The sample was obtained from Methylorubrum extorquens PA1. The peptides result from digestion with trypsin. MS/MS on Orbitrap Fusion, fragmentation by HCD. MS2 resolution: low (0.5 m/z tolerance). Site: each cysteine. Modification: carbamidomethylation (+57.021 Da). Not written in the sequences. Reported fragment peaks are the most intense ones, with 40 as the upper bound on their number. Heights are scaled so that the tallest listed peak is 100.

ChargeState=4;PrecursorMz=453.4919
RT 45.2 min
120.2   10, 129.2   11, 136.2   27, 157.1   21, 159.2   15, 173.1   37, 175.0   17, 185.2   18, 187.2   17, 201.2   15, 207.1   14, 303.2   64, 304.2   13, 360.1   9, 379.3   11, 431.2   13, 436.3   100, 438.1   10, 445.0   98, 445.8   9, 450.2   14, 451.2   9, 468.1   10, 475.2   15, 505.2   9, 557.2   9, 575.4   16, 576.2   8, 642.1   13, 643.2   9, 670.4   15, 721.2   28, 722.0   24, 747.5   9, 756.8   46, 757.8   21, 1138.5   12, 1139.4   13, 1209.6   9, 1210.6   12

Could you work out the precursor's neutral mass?
Computed: 1809.938 Da. Method: (m/z − 1.00728) × 4.

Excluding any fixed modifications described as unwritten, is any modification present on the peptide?
No modifications to list.

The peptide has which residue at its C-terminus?
Arginine, i.e. R.

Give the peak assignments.
- y1+ +R, 175.0
- y2+ +K, 303.2
- y10++, 642.1
- y12++ +GT, 721.2
- y13++ +A, 756.8
- b2+ +VS, 187.2
- b9++, 468.1
- y1-H2O+, 157.1
- y13-H2O++, 747.5
- a2+, 159.2
- imm F, 120.2
- imm Y, 136.2

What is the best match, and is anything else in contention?
VSLAGTSYRPFDVDKR
Estimated confidence: near certain

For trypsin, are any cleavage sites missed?
1, on the C-terminal side of K15.

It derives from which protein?
3-deoxy-D-manno-oct-2-ulosonic acid (Kdo) hydroxylase (TK0001_0757, A0A2N9AJ37), residues 135 to 150 (not unique: other genes encoding it, 2).

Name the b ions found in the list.
b2 and b9.